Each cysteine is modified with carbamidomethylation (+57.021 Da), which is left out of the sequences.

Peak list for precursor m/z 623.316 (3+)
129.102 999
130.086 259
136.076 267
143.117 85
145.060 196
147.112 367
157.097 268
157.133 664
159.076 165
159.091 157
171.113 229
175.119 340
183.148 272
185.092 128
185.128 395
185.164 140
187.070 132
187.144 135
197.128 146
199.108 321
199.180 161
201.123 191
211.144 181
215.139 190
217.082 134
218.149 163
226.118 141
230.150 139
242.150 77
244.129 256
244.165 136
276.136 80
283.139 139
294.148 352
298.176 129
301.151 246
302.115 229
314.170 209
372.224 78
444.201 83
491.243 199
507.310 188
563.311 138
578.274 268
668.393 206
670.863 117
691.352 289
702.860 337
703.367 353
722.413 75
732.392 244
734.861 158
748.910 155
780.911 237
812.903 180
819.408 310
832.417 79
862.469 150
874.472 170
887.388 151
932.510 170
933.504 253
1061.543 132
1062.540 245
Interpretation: SGVGVSSMGVM(+15.99)KPDLIM(+15.99)K, weak; alternatively SGVGVSSM(+15.99)GVMKPDLIM(+15.99)K, weak
Protein match: V-type proton ATPase proteolipid subunit (PANT1444_LOCUS14458, A0A7S0EZ97) | Position in protein: 14-31
Fragment matches (top candidate): 147.112 y1 | 294.148 y2 | 732.392 y6 | 691.352 y12²⁺ | 734.861 y13²⁺ | 812.903 y15²⁺ | 145.060 b2 | 244.129 b3 | 301.151 b4 | 129.102 y1-H2O | 130.086 y1-NH3 | 230.150 y2-CH4SO | 276.136 y2-H2O | 668.393 y6-CH4SO | 702.860 y13-CH4SO²⁺ | 780.911 y15-CH4SO²⁺ | 226.118 b3-H2O | 283.139 b4-H2O | 703.367 y13-CH4SO²⁺+i

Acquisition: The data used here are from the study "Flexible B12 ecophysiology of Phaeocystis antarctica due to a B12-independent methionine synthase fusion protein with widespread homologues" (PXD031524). Organism(s): Phaeocystis antarctica. The proteins were cleaved with trypsin. The data come from Q Exactive.